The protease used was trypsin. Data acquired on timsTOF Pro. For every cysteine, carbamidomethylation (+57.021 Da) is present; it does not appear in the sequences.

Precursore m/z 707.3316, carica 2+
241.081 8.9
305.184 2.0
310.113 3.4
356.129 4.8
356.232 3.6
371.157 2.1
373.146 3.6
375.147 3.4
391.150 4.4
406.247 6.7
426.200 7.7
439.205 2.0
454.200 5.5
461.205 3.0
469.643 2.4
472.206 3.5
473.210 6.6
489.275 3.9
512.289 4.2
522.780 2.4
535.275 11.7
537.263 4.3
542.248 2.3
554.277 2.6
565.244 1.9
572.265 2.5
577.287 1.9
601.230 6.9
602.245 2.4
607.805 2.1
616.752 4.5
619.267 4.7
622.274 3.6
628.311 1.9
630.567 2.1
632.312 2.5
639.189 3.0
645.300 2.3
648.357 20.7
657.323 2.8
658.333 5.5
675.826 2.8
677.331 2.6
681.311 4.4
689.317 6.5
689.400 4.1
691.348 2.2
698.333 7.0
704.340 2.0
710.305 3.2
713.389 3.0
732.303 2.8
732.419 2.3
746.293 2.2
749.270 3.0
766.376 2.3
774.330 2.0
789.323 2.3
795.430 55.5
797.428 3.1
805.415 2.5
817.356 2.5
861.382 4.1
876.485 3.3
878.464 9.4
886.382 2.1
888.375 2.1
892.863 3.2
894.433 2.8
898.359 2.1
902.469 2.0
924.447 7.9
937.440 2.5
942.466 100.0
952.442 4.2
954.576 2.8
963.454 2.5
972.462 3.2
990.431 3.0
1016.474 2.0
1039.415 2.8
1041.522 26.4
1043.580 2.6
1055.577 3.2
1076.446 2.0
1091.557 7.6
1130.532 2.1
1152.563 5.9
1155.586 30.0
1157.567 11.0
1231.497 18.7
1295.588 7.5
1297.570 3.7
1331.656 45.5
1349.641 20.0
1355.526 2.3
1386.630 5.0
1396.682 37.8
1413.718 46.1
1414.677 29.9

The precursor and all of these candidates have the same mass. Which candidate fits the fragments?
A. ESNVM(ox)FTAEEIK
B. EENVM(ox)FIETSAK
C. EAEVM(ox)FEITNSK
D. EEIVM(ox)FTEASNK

The answer is B, EENVM(ox)FIETSAK. Matches among the b and y ions: 0 for A, 7 for B, 0 for C and 2 for D.

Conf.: 99%
Assigned peaks:
b2-18	241.081
y3	305.184
b4-18	454.200
b4	472.206
y5	535.275
b5-18	601.230
y6	648.357
precursor-18^2+	698.333
y7	795.430
b7-18	861.382
y8-64	878.464
y8-18	924.447
y8	942.466
b8-18	990.431
y10	1155.586